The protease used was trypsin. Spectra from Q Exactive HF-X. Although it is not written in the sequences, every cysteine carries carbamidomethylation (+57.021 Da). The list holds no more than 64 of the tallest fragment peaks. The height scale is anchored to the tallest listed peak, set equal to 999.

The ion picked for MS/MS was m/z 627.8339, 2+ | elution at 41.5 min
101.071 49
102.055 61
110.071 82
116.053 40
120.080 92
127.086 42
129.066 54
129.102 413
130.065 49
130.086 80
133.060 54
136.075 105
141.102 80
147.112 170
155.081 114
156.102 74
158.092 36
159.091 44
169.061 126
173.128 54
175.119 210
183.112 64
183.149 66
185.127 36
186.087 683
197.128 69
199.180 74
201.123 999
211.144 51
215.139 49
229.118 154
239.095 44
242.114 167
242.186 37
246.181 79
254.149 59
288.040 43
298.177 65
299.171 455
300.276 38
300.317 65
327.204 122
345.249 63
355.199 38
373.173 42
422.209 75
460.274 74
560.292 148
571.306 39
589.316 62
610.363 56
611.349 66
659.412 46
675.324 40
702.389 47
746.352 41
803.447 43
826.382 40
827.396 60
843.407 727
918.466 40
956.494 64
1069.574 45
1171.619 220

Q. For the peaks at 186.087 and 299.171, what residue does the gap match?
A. Observed difference: 113.084. Matching residue: leucine or isoleucine (L/I). Residue mass: 113.084.

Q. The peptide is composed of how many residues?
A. Its length is 11 residues.

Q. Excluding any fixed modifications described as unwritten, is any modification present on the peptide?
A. None.

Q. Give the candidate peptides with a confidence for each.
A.
* GQLIPADWQAR, 99%

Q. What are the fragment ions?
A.
101.071,Q immonium
158.092,a2
159.091,W immonium
169.061,b2-NH3
175.119,y1
186.087,b2
299.171,b3
422.209,y7^2
560.292,y4
675.324,y5
746.352,y6
826.382,y7-NH3
843.407,y7
956.494,y8
1069.574,y9

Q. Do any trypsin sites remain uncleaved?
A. No missed sites.

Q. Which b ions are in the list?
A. b2 and b3.

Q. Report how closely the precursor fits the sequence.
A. The mass error is +1.3 ppm, as the calculated m/z is 627.8331.